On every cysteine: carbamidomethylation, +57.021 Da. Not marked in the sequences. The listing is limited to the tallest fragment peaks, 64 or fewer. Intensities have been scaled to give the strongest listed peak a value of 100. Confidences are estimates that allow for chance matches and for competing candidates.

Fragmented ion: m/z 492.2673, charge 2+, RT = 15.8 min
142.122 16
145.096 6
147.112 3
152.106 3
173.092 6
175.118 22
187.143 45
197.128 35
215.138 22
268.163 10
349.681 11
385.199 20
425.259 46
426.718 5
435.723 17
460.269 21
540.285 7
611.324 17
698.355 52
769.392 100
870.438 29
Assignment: LTASADHLR
Conf.: 0.99
Alternatives: nothing close
Molecular formula: C41H70N14O14
Share of listed intensity explained: 91%
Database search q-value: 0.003
Fragment assignments: [(175.118, "y1"), (425.259, "y3"), (540.285, "y4"), (611.324, "y5"), (698.355, "y6"), (349.681, "y6²⁺"), (769.392, "y7"), (385.199, "y7²⁺"), (870.438, "y8"), (435.723, "y8²⁺"), (215.138, "b2"), (426.718, "y8-H2O²⁺"), (197.128, "b2-H2O"), (268.163, "b3-H2O"), (187.143, "a2"), (145.096, "int(TA-CO)"), (173.092, "int(TA)")]

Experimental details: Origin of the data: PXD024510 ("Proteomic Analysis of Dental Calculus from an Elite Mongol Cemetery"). Recorded for this sample: organism: Homo sapiens; material: dental calculus (archaeological); extract: SP3 protein extraction, trypsin digest. Digest: trypsin. Spectra from Q Exactive.